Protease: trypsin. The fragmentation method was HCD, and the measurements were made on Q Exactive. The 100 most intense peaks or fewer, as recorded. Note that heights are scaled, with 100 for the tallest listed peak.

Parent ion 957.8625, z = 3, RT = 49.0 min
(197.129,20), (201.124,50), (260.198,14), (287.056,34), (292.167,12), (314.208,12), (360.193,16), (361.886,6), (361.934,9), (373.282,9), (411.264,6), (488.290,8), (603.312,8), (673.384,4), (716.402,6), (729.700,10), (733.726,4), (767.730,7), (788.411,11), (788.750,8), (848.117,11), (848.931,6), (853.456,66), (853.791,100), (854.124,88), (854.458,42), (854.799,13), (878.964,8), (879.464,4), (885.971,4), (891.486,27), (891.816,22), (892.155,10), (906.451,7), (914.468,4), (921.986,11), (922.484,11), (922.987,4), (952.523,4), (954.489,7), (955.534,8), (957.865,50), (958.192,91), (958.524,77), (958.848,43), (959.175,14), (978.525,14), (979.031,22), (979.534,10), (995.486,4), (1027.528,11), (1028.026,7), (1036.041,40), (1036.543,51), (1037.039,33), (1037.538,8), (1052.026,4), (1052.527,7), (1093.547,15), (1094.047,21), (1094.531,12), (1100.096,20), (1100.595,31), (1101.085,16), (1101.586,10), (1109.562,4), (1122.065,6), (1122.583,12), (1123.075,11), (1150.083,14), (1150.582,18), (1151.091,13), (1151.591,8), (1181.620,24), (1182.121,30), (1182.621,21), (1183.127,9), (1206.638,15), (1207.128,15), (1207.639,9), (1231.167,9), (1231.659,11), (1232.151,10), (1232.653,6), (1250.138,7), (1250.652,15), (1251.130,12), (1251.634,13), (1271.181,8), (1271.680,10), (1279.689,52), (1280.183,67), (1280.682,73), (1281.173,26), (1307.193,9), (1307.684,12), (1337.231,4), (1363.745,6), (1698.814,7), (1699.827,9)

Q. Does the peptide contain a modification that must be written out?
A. No, nothing to report.

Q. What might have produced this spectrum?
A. SLLPVYKDLSGNEESKRPENLEILK (near certain)

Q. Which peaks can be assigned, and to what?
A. {"201.124": "b2", "260.198": "y2", "314.208": "b3", "360.193": "internal-PVY", "373.282": "y3", "411.264": "b4", "488.290": "internal-PVYK", "603.312": "internal-PVYKD", "673.384": "b6", "716.402": "internal-PVYKDL", "853.456": "y22^3+", "853.791": "y22^3+ 13C", "854.124": "y22^3+ 13C2", "854.458": "y22^3+ 13C3", "921.986": "y16^2+", "922.484": "y16^2+ 13C", "922.987": "y16^2+ 13C2", "955.534": "y8", "978.525": "y17^2+", "979.031": "y17^2+ 13C", "979.534": "y17^2+ 13C2", "1027.528": "y18-NH3^2+", "1028.026": "y18-NH3^2+ 13C", "1036.041": "y18^2+", "1036.543": "y18^2+ 13C", "1037.039": "y18^2+ 13C2", "1037.538": "y18^2+ 13C3", "1100.096": "y19^2+", "1100.595": "y19^2+ 13C", "1181.620": "y20^2+", "1182.121": "y20^2+ 13C", "1182.621": "y20^2+ 13C2", "1183.127": "y20^2+ 13C3", "1231.167": "y21^2+", "1231.659": "y21^2+ 13C", "1232.151": "y21^2+ 13C2", "1232.653": "y21^2+ 13C3", "1250.138": "b22^2+", "1271.181": "y22-NH3^2+", "1271.680": "y22-NH3^2+ 13C", "1279.689": "y22^2+", "1280.183": "y22^2+ 13C", "1280.682": "y22^2+ 13C2", "1281.173": "y22^2+ 13C3"}